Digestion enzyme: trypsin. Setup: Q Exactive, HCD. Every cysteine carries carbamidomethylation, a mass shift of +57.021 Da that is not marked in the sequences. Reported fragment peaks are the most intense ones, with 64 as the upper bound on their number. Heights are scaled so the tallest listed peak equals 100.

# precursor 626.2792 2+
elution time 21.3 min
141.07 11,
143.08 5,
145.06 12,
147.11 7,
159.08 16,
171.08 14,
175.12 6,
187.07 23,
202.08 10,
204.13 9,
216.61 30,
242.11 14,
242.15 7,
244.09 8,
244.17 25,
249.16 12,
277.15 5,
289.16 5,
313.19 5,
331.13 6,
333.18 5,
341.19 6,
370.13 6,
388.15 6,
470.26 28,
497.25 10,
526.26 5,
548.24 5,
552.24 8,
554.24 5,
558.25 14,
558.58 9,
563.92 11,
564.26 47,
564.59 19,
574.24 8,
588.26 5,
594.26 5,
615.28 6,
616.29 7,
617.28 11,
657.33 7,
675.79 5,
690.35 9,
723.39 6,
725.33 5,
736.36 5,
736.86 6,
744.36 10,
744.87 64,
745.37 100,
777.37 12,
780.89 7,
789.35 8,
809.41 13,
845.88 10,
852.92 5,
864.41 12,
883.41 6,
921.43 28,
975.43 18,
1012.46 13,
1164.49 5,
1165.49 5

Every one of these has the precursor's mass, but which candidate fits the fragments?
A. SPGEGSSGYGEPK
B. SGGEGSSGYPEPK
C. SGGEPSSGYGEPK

(B)

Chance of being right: 99%
Peak annotations:
* 145.06 = b2
* 147.11 = y1
* 202.08 = b3
* 244.09 = int. GGE
* 244.17 = y2
* 331.13 = b4
* 370.13 = b5-H2O
* 388.15 = b5
* 470.26 = y4
* 554.24 = y11++
* 616.29 = y5-NH3
* 617.28 = parent-H2O++
* 690.35 = y6
* 777.37 = y7
* 864.41 = y8
* 921.43 = y9